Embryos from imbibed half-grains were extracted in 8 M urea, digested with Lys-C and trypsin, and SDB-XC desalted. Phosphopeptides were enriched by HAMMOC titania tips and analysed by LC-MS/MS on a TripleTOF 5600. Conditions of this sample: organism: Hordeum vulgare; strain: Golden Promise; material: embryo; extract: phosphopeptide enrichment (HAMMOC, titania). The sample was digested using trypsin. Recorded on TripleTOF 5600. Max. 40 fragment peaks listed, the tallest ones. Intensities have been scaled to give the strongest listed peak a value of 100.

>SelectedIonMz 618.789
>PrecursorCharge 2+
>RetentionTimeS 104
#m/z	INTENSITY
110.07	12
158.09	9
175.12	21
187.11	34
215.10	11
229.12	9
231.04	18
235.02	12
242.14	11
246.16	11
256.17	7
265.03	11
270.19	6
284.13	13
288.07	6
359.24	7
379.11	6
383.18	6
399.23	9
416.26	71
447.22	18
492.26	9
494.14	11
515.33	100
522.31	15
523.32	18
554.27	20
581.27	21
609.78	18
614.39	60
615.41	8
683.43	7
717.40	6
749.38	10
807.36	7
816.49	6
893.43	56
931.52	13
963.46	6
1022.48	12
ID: DVC(gsh)VVGIAR
Assignment confidence: 90%
Matched intensity: 52%
Backbone bonds with an ion: 7 of 8
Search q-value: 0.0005
Residues whose order the peaks leave open: D1-V2
Labelled peaks: 158.09 y1-NH3 | 175.12 y1 | 187.11 a2 | 215.10 b2 | 246.16 y2 | 256.17 int(VVG) | 359.24 y3 | 399.23 y4-NH3 | 416.26 y4 | 515.33 y5 | 609.78 precursor-H2O²⁺ | 614.39 y6 | 1022.48 y7